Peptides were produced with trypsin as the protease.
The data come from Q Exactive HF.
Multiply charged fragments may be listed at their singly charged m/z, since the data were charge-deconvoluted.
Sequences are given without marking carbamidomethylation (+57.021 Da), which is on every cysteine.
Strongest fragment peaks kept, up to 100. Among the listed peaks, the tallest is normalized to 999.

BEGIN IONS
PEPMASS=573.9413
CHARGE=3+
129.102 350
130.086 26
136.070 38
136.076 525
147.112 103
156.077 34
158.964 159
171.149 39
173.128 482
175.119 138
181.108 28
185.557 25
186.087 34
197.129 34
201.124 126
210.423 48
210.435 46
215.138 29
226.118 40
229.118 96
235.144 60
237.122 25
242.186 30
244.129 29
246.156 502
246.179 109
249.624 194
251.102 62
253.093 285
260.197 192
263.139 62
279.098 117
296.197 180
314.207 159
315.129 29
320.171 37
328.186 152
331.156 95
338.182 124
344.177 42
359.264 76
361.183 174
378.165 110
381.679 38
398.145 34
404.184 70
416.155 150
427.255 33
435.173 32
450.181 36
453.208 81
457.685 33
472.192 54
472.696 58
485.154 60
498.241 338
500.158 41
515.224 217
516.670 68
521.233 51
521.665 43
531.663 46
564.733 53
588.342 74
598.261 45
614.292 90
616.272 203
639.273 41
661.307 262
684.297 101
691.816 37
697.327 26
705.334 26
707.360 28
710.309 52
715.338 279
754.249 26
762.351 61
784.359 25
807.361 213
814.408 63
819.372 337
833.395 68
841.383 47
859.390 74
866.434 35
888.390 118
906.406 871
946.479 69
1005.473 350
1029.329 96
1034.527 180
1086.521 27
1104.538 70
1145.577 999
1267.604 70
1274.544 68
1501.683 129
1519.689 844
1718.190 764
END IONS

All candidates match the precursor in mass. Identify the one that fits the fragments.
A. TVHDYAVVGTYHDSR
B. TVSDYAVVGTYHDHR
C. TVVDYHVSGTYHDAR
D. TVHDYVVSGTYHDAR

D. Matching the b and y ions to the spectrum gives 9 for A, 3 for B, 16 for C and 22 for D.

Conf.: very strong
Fragment assignments: y1 (175.12); y2 (246.16); y3 (361.18); y4 (498.24); y4^2+ (249.62); y5 (661.31); y5^2+ (331.16); y6 (762.35); y6^2+ (381.68); y7 (819.37); y8 (906.41); y9 (1005.47); y10 (1104.54); y11 (1267.60); y12^2+ (691.82); y13 (1519.69); b2 (201.12); b3 (338.18); b4 (453.21); b5 (616.27); b6 (715.34); b7 (814.41); y8-H2O (888.39); y10-H2O (1086.52); y13-H2O (1501.68); b3-H2O (320.17); b5-H2O (598.26); b6-H2O (697.33); a2 (173.13); VSG-H2O internal (226.12); YV-CO internal (235.14); VSG internal (244.13); DY-CO internal (251.10); HD internal (253.09); YV internal (263.14); DY internal (279.10); DYV internal (378.17); HDY internal (416.16); VHDY internal (515.22); imm(Y) (136.08)